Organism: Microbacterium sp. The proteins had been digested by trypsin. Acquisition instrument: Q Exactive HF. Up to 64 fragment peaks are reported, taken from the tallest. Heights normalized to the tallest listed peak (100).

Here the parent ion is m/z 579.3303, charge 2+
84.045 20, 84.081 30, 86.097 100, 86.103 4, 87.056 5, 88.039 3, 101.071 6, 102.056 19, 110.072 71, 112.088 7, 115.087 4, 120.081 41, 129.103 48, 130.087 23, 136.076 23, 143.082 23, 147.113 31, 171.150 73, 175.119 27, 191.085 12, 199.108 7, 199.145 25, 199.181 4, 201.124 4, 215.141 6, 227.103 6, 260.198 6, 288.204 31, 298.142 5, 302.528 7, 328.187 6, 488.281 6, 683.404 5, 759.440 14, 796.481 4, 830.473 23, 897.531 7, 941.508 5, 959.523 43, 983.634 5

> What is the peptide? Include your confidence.
VVEAGTLAELR, 99%

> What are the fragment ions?
| m/z | ion |
|---|---|
| 84.045 | immonium E-18 |
| 86.097 | immonium L/I |
| 102.056 | immonium E |
| 112.088 | immonium R-17 |
| 171.150 | a2 |
| 175.119 | y1 |
| 199.145 | b2 |
| 215.141 | internal-TL |
| 288.204 | y2 |
| 328.187 | b3 |
| 488.281 | y4 |
| 759.440 | y7 |
| 830.473 | y8 |
| 941.508 | y9-18 |
| 959.523 | y9 |

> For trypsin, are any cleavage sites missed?
There are none.

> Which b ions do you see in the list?
b2 and b3.

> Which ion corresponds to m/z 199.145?
The m/z 199.145 peak is b2, meaning the first 2 residues (VV), charge 1+.